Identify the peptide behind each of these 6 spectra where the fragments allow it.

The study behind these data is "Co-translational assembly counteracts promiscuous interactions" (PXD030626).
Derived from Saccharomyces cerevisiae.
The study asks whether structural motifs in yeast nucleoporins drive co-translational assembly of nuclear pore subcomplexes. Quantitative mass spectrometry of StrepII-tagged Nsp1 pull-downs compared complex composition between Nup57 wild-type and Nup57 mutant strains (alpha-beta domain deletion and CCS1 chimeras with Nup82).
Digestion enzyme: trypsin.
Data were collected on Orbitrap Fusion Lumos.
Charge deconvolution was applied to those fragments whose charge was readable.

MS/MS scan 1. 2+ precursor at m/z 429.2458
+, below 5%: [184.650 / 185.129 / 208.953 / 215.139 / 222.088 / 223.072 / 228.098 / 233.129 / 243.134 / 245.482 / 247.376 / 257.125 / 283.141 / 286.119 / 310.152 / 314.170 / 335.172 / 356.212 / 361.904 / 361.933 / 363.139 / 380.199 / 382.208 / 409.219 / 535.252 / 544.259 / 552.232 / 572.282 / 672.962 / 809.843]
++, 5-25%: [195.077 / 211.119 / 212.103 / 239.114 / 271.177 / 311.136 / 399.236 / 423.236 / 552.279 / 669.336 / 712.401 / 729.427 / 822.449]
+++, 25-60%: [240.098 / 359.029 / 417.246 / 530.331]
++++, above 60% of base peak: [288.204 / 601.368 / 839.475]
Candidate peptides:
#1 QQALELR (very likely, 95%)
Precursor mass error: +0.4 ppm | Explained intensity: 67% | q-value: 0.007
What each peak is: {"y2+": 288.204, "y3+": 417.246, "y4+": 530.331, "y5+": 601.368, "y6+": 729.427, "b2+": 257.125, "y2-NH3+": 271.177, "y3-H2O+": 399.236, "y6-NH3+": 712.401, "y6-H2O++": 356.212, "b2-H2O+": 239.114, "b2-NH3+": 240.098, "b3-H2O+": 310.152, "b3-NH3+": 311.136, "b4-H2O+": 423.236, "b5-H2O+": 552.279, "AL internal": 185.129, "LE-CO internal": 215.139, "LE internal": 243.134, "ALE internal": 314.170}

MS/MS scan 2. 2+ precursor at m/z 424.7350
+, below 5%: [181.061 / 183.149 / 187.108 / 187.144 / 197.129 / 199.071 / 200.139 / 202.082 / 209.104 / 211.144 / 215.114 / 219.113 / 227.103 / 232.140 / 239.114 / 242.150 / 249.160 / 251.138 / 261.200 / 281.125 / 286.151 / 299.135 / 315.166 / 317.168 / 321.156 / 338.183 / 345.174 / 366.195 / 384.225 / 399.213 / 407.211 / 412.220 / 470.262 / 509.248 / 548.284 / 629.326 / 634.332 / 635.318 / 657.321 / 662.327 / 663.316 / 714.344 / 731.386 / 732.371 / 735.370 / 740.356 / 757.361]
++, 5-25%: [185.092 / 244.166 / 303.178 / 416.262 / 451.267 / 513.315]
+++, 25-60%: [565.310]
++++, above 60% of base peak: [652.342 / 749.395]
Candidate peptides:
#1 VPSNLYR (very likely, 90%)
Precursor mass error: +0.3 ppm | Explained intensity: 74% | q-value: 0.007
What each peak is: {"y2+": 338.183, "y3+": 451.267, "y4+": 565.310, "y5+": 652.342, "y6+": 749.395, "b2+": 197.129, "y2-NH3+": 321.156, "y4-NH3+": 548.284, "y5-H2O+": 634.332, "y5-NH3+": 635.318, "y6-H2O+": 731.386, "y6-NH3+": 732.371, "y6-H2O++": 366.195, "b6-NH3+": 657.321, "PS internal": 185.092, "SN internal": 202.082, "PSN-H2O internal": 281.125, "PSN internal": 299.135, "SNL internal": 315.166, "PSNL internal": 412.220}

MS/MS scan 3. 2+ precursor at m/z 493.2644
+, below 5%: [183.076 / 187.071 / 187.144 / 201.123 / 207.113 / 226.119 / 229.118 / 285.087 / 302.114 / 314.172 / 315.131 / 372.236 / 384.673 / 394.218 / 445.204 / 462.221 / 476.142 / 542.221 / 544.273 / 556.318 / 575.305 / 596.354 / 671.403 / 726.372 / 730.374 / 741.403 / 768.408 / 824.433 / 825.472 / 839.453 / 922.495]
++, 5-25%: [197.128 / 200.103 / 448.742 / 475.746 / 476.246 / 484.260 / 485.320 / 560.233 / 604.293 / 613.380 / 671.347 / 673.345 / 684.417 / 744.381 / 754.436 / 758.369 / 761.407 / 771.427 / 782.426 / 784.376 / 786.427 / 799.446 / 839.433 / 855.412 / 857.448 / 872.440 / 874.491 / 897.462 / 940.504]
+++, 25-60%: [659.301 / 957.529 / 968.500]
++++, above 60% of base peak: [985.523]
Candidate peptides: unknown

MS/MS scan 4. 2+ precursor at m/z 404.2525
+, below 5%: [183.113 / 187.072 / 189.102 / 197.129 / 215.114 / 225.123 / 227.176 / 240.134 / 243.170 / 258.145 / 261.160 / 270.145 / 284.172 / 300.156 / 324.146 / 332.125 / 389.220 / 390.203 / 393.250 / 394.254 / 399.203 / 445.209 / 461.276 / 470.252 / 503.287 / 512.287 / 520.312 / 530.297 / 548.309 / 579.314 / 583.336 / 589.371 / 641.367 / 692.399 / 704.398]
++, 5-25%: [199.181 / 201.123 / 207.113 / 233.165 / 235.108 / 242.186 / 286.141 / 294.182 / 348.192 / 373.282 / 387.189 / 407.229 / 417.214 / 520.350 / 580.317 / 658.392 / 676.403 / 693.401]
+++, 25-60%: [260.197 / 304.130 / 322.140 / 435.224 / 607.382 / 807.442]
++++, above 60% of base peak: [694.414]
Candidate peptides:
#1 LSSFILK (likely, 80%)
#2 LSSFLIK (long shot, 10%)
I/L variants: identical fragment masses.
What each peak is (first sequence): {"y2+": 260.197, "y3+": 373.282, "y4+": 520.350, "y5+": 607.382, "y6+": 694.414, "b2+": 201.123, "b4+": 435.224, "b5+": 548.309, "y2-H2O+": 242.186, "y2-NH3+": 243.170, "y5-H2O+": 589.371, "y6-H2O+": 676.403, "b2-H2O+": 183.113, "b3-H2O+": 270.145, "b4-H2O+": 417.214, "b5-H2O+": 530.297, "a4+": 407.229, "a5+": 520.312, "IL-CO internal": 199.181, "SF-CO internal": 207.113, "IL internal": 227.176, "FI-CO internal": 233.165, "SF internal": 235.108, "FI internal": 261.160, "SSF-H2O internal": 304.130, "SSF internal": 322.140, "SFI internal": 348.192, "SFIL internal": 461.276}

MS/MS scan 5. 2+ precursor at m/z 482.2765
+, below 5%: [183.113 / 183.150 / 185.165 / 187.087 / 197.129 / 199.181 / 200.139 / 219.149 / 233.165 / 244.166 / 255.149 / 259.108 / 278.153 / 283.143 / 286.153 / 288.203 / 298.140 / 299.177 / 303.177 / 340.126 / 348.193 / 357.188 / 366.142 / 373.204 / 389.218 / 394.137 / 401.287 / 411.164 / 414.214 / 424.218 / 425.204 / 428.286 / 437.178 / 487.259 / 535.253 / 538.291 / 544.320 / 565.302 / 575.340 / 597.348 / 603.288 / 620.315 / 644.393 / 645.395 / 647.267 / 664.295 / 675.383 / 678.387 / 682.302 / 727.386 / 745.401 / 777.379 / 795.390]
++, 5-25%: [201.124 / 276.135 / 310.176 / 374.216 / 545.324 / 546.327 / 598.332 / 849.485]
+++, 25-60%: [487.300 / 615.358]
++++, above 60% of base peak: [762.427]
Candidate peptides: no peptide assigned

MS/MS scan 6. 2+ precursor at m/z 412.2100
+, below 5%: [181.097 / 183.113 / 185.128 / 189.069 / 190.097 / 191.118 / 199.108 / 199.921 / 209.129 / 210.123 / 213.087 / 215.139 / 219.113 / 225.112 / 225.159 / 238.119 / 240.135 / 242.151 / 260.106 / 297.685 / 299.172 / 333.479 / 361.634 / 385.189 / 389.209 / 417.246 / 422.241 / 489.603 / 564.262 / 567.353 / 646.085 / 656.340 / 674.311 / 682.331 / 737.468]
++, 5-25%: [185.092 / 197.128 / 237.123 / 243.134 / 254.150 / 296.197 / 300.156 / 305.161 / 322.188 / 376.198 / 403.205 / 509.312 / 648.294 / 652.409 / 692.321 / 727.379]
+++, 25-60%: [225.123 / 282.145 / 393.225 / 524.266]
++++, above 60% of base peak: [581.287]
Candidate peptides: no peptide assigned